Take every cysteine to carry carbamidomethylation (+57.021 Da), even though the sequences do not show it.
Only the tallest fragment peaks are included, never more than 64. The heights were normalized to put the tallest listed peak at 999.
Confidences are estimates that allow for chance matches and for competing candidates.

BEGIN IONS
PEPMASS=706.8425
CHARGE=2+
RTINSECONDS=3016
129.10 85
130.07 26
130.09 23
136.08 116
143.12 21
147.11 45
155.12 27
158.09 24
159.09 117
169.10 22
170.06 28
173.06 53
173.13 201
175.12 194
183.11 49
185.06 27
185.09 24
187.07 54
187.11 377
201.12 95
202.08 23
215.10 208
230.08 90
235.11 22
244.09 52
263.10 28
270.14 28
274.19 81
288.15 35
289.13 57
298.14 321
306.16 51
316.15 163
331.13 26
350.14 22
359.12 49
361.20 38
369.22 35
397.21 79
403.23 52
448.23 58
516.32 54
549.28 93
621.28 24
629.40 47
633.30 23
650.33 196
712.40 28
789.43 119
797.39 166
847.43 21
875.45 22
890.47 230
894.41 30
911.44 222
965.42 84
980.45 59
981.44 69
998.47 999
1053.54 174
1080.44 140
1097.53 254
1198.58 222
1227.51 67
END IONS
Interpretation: N[Deamidated]VTVSNFTTSWR
Chance of being right: 98%
Lower-ranked matches: nothing close
Modified residues: deamidation on N1 | Monoisotopic mass: 1411.6732 Da | Precursor error: -1.9 ppm | Explained intensity: 67% | Bonds covered: 10 of 11 | Precursor neutral mass: 1411.670 Da | Order not shown by the fragments: N1-V2
Assignments:
* 158.09 = y1-17
* 159.09 = immonium W
* 173.13 = int. VT-28
* 175.12 = y1
* 183.11 = int. VT-18
* 187.11 = a2
* 201.12 = int. VT
* 202.08 = int. SN
* 215.10 = b2
* 288.15 = a3
* 298.14 = b3-18
* 316.15 = b3
* 361.20 = y2
* 397.21 = b4-18
* 448.23 = y3
* 549.28 = y4
* 633.30 = y5-17
* 650.33 = y5
* 797.39 = y6
* 894.41 = y7-17
* 911.44 = y7
* 980.45 = y8-18
* 981.44 = y8-17
* 998.47 = y8
* 1097.53 = y9
* 1198.58 = y10

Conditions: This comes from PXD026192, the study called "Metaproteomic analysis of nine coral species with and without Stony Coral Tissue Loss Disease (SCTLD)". Recorded for this sample: organism: Dichocoenia stokesii; material: coral nubbin (tissue with skeleton). Protease used: trypsin. The mass spectrometer was Orbitrap Fusion Lumos.